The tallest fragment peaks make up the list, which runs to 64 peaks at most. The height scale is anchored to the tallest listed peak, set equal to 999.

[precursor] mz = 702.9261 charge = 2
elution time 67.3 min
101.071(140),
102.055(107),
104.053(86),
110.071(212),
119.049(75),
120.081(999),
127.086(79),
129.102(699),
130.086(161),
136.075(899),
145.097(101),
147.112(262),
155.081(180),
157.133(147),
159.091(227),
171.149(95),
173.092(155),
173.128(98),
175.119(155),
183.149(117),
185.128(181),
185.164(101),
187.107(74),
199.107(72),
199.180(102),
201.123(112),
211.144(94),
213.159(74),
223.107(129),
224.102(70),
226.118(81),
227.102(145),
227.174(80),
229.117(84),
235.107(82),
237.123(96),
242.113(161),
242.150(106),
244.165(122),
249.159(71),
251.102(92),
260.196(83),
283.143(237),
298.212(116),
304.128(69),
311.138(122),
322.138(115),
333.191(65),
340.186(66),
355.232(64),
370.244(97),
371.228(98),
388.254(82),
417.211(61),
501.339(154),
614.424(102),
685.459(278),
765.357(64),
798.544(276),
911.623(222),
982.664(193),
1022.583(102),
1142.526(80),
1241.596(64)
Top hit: ATSYALLALLQLK
How sure: secure
PTMs: none; Molecular formula: C66H113N15O18; Mass error: -0.8 ppm; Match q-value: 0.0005; Protein: Complement C3 (C3, P01024); Taxon: Homo sapiens; Order taken from the database: A1-T2, S3-Y4
Interpreted peaks:
m/z 147.112: y1
m/z 260.196: y2
m/z 388.254: y3
m/z 501.339: y4
m/z 614.424: y5
m/z 685.459: y6
m/z 798.544: y7
m/z 911.623: y8
m/z 982.664: y9
m/z 173.092: b2
m/z 129.102: y1-H2O
m/z 130.086: y1-NH3
m/z 370.244: y3-H2O
m/z 371.228: y3-NH3
m/z 155.081: b2-H2O
m/z 242.113: b3-H2O
m/z 145.097: a2
m/z 298.212: internal-ALL
m/z 304.128: internal-SYA-H2O
m/z 322.138: internal-SYA
m/z 355.232: internal-LLQ
m/z 101.071: imm(Q)
m/z 136.075: imm(Y)

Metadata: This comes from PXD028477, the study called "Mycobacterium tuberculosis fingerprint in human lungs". Organisms in this study: Homo sapiens and Mycobacterium tuberculosis H37Rv. Experimental condition: material: exhaled breath condensate; extract: total protein, trypsin digest. Digested with trypsin. MS/MS acquired on Q Exactive HF-X.